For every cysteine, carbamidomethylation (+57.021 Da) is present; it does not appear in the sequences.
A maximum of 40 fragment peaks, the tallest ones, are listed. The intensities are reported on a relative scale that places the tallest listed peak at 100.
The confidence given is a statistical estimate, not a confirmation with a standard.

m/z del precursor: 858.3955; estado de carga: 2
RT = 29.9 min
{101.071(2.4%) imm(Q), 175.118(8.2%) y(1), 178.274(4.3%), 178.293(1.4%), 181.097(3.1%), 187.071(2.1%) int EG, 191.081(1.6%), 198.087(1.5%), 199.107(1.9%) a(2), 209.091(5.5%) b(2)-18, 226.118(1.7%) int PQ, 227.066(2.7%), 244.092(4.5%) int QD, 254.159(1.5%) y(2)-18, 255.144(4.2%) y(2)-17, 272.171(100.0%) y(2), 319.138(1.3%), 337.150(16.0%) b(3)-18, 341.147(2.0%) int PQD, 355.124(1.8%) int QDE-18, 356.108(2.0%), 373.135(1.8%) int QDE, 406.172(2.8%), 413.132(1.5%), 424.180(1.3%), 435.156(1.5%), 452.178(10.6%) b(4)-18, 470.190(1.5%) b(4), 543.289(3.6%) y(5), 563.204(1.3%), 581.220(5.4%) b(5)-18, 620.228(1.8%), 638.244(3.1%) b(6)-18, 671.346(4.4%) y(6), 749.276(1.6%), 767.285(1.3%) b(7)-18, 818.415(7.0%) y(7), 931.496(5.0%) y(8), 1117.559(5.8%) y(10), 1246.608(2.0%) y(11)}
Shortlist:
  EPQDEGELFQGVDPR (confidence 0.99)
Modifications: none
Precursor mass error: -2.0 ppm
Explained intensity: 87%
From protein: Neurosecretory protein VGF (VGF, O15240)
Protein positions: 66-80
Species: Homo sapiens
Measured neutral mass: 1714.776 Da
Termini: one end was not made by the enzyme
Residues the ladder does not order: E1-D4, G6-E7, G11-D13

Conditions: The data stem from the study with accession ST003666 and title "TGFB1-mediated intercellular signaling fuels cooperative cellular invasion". Sample origin: Homo sapiens. Conditioned media from leader and follower cultures; label-free LC-MS/MS proteomics on Orbitrap Fusion Lumos, searched against human UniProtKB/Swiss-Prot. Experimental condition: material: conditioned medium; strain: leader subpopulation. The digesting enzyme was trypsin. Which instrument and fragmentation? Thermo Orbitrap Fusion Lumos Tribrid and HCD.